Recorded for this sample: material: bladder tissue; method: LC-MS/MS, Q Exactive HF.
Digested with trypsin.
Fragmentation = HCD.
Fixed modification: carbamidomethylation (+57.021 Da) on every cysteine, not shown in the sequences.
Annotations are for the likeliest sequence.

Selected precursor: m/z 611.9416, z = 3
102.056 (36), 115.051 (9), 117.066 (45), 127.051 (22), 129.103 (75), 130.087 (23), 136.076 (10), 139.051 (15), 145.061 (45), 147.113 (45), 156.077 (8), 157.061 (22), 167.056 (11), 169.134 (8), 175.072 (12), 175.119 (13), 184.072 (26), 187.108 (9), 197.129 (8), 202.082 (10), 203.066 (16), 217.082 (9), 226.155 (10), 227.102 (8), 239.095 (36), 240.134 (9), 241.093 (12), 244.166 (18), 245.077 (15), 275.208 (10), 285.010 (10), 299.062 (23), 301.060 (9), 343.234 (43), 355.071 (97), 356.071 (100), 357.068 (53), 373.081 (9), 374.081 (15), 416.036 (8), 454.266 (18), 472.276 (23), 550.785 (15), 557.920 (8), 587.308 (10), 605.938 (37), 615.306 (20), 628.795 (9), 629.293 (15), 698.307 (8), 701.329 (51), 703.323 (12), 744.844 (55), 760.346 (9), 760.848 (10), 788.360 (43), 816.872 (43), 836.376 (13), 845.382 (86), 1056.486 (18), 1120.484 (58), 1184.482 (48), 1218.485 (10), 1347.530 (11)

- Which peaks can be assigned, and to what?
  [(147.11, "y1 +K"), (343.23, "y3 +PV"), (472.28, "y4 +E"), (587.31, "y5 +D"), (550.79, "y9++"), (615.31, "y10++ +E"), (701.33, "y12++ +GD"), (744.84, "y13++ +S"), (788.36, "y14++ +S"), (816.87, "y15++ +G"), (845.38, "y16++ +G"), (145.06, "b2 +GS"), (202.08, "b3 +G"), (129.10, "y1-H2O"), (130.09, "y1-NH3"), (454.27, "y4-H2O"), (836.38, "y16-H2O++"), (127.05, "b2-H2O"), (184.07, "b3-H2O"), (241.09, "b4-H2O"), (117.07, "a2"), (605.94, "prec-H2O+++"), (115.05, "internal GG"), (157.06, "internal SS-H2O"), (169.13, "internal PV-CO"), (175.07, "internal SS"), (197.13, "internal PV"), (217.08, "internal DE-CO"), (227.10, "internal EP"), (245.08, "internal DE"), (102.06, "E immonium")]

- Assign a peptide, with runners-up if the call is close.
  1) GSGGSSGDELREDDEPVK - 0.99

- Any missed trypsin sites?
  1, on the C-terminal side of R11.

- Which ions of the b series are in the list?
  b2 and b3.

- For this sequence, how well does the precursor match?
  Using the theoretical m/z of 611.9414, one obtains an error of +0.3 ppm.

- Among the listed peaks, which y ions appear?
  y1, y3, y4, y5, y9, y10, y12, y13, y14, y15 and y16.